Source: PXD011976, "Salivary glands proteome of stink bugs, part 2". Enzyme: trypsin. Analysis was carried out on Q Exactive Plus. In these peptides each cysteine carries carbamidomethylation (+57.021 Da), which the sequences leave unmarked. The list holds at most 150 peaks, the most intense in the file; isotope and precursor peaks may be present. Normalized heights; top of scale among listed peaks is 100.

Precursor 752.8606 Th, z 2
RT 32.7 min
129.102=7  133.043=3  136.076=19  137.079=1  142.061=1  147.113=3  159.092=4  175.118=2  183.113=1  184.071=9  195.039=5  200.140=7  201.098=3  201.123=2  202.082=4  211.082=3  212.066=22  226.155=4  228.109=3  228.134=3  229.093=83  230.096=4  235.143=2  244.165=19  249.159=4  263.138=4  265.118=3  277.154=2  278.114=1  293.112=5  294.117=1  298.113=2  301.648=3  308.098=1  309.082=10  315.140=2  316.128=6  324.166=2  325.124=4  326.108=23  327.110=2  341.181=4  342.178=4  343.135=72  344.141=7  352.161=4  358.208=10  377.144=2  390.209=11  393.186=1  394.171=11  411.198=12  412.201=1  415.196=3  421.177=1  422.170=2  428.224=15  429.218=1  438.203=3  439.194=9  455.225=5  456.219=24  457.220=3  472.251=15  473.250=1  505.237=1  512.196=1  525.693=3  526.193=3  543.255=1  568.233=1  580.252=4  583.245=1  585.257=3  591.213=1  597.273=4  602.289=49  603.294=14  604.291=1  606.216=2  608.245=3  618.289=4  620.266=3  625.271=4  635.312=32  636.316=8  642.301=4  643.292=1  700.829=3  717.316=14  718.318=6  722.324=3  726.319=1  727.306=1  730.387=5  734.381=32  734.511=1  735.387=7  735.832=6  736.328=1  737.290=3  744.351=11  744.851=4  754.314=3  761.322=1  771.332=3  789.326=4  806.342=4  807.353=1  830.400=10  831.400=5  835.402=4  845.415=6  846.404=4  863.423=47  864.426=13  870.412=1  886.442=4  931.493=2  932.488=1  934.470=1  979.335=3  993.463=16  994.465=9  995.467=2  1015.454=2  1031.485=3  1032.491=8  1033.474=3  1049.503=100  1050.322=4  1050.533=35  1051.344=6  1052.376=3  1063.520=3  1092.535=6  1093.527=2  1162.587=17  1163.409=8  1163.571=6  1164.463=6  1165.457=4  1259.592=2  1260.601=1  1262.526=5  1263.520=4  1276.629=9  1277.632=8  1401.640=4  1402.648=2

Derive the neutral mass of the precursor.
Subtract 1.00728 from the m/z and multiply the result by 2: 1503.707 Da.

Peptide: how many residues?
Peptide length = 12 residues.

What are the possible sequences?
  NNNIWEVYNNPK - 0.99

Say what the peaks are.
147.113 -> y1 +K; 244.165 -> y2 +P; 358.208 -> y3 +N; 472.251 -> y4 +N; 635.312 -> y5 +Y; 734.381 -> y6 +V; 863.423 -> y7 +E; 1049.503 -> y8 +W; 1162.587 -> y9 +I; 1276.629 -> y10 +N; 229.093 -> b2 +NN; 343.135 -> b3 +N; 456.219 -> b4 +I; 642.301 -> b5 +W; 870.412 -> b7 +EV; 1033.474 -> b8 +Y; 129.102 -> y1-H2O; 226.155 -> y2-H2O; 341.181 -> y3-NH3; 455.225 -> y4-NH3; 618.289 -> y5-NH3; 845.415 -> y7-H2O; 846.404 -> y7-NH3; 1031.485 -> y8-H2O; 1259.592 -> y10-NH3; 211.082 -> b2-H2O; 212.066 -> b2-NH3; 325.124 -> b3-H2O; 326.108 -> b3-NH3; 439.194 -> b4-NH3; 625.271 -> b5-NH3; 1015.454 -> b8-H2O; 201.098 -> a2; 315.140 -> a3; 428.224 -> a4; 744.351 -> precursor-NH3++; 200.140 -> NI-CO internal; 228.134 -> NI internal; 235.143 -> VY-CO internal; 263.138 -> VY internal; 278.114 -> YN internal; 316.128 -> WE internal; 342.178 -> NNI internal; 415.196 -> WEV internal; 543.255 -> NIWE internal; 136.076 -> imm. Y; 159.092 -> imm. W; 137.079 -> imm. Y iso1; 230.096 -> b2 iso1; 327.110 -> b3-NH3 iso1; 344.141 -> b3 iso1; 457.220 -> b4 iso1; 473.250 -> y4 iso1; 636.316 -> y5 iso1; 735.387 -> y6 iso1; 744.851 -> precursor-NH3++ iso1; 864.426 -> y7 iso1; 1260.601 -> y10-NH3 iso1; 1277.632 -> y10 iso1

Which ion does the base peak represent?
m/z 1049.503 corresponds to y8, i.e. the last 8 residues (WEVYNNPK), charge 1+.